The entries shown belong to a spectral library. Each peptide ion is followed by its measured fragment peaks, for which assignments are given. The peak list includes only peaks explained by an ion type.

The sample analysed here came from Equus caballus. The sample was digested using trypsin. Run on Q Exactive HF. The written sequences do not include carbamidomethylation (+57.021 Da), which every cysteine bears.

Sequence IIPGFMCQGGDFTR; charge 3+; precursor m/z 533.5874
#1 mz:133.04 int:323 "imm(C(cam))"
#2 mz:158.09 int:109 "y1-17"
#3 mz:175.12 int:618 "y1"
#4 mz:199.18 int:999 "a2"
#5 mz:227.18 int:129 "b2"
#6 mz:302.15 int:802 "PGF internal"
#7 mz:423.24 int:447 "y3"
#8 mz:433.19 int:202 "PGFM internal"
#9 mz:595.28 int:272 "y5"
#10 mz:652.31 int:629 "y6"
#11 mz:763.34 int:351 "y7-17"
#12 mz:780.36 int:214 "y7"
#13 mz:940.40 int:344 "y8"
#14 mz:1071.43 int:80 "y9"
#15 mz:1275.52 int:103 "y11"
Est. probability: 99%